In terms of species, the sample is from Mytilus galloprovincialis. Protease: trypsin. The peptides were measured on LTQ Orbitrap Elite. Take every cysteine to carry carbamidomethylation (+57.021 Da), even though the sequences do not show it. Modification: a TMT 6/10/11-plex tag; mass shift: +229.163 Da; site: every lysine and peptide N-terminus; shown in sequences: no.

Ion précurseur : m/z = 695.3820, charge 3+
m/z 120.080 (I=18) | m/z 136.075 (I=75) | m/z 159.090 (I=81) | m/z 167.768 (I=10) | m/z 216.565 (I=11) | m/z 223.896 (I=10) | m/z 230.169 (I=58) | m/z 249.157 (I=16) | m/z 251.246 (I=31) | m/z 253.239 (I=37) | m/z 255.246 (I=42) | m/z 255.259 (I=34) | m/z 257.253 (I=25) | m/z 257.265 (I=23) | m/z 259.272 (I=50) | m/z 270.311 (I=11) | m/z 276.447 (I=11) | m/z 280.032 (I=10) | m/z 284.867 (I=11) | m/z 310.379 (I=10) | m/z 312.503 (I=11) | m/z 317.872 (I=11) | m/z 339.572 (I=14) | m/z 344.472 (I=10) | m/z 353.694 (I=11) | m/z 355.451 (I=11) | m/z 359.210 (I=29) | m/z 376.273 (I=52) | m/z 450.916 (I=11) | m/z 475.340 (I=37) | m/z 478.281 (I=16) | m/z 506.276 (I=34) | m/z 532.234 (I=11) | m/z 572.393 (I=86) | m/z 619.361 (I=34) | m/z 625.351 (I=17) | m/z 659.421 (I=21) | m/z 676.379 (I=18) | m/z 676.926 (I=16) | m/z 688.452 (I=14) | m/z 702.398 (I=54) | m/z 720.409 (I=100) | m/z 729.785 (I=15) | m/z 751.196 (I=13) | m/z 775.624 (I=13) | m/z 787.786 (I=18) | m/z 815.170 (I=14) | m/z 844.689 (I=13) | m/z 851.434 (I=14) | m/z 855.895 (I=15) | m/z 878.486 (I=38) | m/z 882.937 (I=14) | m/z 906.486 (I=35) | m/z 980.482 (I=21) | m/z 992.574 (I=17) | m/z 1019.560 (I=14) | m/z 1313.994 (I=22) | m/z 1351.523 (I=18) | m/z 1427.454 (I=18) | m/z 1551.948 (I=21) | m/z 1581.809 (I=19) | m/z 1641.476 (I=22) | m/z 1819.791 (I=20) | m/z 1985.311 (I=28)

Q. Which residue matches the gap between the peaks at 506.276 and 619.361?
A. Subtraction gives 113.085, which matches the residue mass of leucine or isoleucine (L/I) (113.084).

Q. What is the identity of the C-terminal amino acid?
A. That is lysine (K).

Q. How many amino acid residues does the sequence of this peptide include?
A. Number of residues: 13.

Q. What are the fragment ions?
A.
120.08	imm. F
136.08	imm. Y
159.09	imm. W
230.17	intact tag
359.21	b1
376.27	y1
475.34	y2
478.28	a2
506.28	b2
572.39	y3
619.36	b3
659.42	y4
702.40	b4-H2O
720.41	b4
878.49	a5
906.49	b5
1019.56	b6

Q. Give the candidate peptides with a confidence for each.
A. EFLTWLYNESPVK
Conf.: 99%

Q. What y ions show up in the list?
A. y1, y2, y3 and y4.

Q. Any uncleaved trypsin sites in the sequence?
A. Missed sites: 0.